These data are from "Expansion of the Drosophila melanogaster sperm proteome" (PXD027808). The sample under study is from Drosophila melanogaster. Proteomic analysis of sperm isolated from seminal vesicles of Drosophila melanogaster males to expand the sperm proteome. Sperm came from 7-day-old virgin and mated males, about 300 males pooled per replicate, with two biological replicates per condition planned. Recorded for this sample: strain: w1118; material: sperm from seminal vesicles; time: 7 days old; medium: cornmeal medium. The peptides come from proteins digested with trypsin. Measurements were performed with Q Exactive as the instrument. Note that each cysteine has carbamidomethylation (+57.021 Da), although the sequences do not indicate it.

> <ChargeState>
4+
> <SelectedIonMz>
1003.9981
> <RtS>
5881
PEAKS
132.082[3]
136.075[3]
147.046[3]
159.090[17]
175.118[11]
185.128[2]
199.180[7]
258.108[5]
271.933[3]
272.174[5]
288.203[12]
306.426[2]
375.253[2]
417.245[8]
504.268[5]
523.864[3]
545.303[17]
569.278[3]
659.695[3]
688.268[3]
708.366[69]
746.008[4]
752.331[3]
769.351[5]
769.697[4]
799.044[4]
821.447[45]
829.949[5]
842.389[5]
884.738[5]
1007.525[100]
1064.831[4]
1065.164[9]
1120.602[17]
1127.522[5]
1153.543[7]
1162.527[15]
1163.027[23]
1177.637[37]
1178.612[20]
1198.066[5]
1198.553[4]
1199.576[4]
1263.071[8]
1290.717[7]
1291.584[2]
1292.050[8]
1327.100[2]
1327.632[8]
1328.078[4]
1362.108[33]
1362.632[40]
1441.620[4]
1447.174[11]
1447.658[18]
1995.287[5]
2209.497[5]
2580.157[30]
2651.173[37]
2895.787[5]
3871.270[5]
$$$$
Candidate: ILAELDTDRIEVENCGHAESAAEGAALGIWLYQELR (low, 45%); or ILAELDTDRIEVENCGHAESAAEGAALGIWIYQELR (low, 45%)
The I/L forms fit the peaks equally well.
Assigned peaks for the first candidate: 175.118 y1; 288.203 y2; 417.245 y3; 545.303 y4; 708.366 y5; 821.447 y6; 1007.525 y7; 504.268 y7 2+; 1120.602 y8; 1177.637 y9; 1290.717 y10; 1162.527 b21 2+; 1198.066 b22 2+; 799.044 b22 3+; 884.738 b25 3+; 1362.108 b26 2+; 1447.174 b28 2+; 1064.831 b30 3+; 1199.576 b33 3+; 1153.543 b21-H2O 2+; 199.180 a2; 185.128 int LA; 258.108 int QE; 136.075 imm Y; 159.090 imm W; 1065.164 b30 3+ 13C; 1163.027 b21 2+ 13C